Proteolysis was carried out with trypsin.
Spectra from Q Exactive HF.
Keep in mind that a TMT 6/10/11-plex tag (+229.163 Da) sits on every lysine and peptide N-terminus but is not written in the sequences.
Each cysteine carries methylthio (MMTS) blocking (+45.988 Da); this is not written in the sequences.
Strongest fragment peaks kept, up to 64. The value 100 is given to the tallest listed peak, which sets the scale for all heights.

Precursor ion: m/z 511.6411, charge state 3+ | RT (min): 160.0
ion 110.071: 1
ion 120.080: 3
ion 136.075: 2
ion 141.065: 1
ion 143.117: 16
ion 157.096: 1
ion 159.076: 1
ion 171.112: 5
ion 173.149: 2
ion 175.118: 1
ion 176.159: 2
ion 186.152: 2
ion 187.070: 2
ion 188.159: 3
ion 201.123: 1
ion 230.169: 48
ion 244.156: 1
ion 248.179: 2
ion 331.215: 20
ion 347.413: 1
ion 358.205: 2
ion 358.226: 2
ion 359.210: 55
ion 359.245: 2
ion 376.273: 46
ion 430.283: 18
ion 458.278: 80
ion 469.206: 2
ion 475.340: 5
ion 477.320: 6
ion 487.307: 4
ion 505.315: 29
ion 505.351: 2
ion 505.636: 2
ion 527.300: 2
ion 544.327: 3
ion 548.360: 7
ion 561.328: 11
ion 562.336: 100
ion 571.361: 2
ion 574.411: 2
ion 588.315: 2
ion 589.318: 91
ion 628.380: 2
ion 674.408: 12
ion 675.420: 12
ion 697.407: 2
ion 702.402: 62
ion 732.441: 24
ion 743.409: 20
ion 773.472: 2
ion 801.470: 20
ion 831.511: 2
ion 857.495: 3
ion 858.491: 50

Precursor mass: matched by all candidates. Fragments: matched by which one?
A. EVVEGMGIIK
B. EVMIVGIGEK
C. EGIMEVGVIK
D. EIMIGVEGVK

It is B, EVMIVGIGEK. Matched b and y ions: 4 for A, 12 for B, 2 for C and 3 for D.

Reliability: 99%
Fragment assignments: 143.117 int. GI-CO | 157.096 int. VG | 159.076 int. GE-CO | 171.112 int. GI | 187.070 int. GE | 230.169 whole tag | 244.156 y2-H2O(2+) | 331.215 a1 | 359.210 b1 | 359.245 y1-NH3 | 376.273 y1 | 430.283 a2 | 458.278 b2 | 487.307 y2-H2O | 505.315 y2 | 505.636 prec-H2O(3+) | 544.327 y3-H2O | 561.328 a3 | 562.336 y3 | 589.318 b3 | 674.408 a4 | 675.420 y4 | 702.402 b4 | 732.441 y5 | 773.472 a5 | 801.470 b5 | 831.511 y6 | 858.491 b6